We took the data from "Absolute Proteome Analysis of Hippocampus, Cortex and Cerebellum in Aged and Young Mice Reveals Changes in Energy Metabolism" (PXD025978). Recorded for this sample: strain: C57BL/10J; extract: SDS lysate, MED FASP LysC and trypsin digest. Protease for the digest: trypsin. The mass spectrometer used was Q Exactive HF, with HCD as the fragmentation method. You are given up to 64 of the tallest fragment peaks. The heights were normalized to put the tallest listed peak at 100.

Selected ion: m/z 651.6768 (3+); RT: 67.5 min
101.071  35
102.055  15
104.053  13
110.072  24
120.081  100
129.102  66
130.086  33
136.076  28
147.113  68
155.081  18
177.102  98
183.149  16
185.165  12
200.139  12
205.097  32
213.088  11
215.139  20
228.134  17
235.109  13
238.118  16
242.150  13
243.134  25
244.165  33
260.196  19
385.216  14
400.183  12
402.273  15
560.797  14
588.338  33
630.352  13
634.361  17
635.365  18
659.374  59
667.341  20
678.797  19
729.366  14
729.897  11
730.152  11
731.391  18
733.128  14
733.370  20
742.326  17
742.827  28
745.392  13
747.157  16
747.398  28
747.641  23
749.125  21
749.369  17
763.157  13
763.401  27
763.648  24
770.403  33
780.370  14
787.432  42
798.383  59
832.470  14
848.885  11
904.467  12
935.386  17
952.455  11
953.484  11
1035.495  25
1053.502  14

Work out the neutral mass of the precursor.
The expression (m/z − 1.00728) × 3 evaluates to 1952.009 Da.

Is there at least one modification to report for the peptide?
No, nothing to report.

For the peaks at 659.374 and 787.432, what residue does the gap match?
The step is 128.058; glutamine (Q) has residue mass 128.059 and matches it.

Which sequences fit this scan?
VLSHTEMPGTLQAADAAIK
Assignment confidence: 99%

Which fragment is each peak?
147.113 -> y1+; 129.102 -> y1-H2O+; 798.383 -> b7+; 659.374 -> y7+; 787.432 -> y8+; 101.071 -> imm(Q); 770.403 -> y8-NH3+; 130.086 -> y1-NH3+; 588.338 -> y6+; 1035.495 -> b10-H2O+; 110.072 -> imm(H); 667.341 -> b6+; 260.196 -> y2+; 402.273 -> y4+; 102.055 -> imm(E); 1053.502 -> b10+; 780.370 -> b7-H2O+; 385.216 -> y8-H2O++; 104.053 -> imm(M); 185.165 -> a2+; 952.455 -> b9+

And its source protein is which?
Spectrin beta chain (Sptbn2, Q68FG2), residues 1194 to 1212.

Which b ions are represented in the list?
b6, b7, b9 and b10.

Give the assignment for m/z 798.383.
m/z 798.383 = b7+; the first 7 residues (VLSHTEM), charge 1+.

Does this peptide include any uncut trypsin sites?
No missed sites.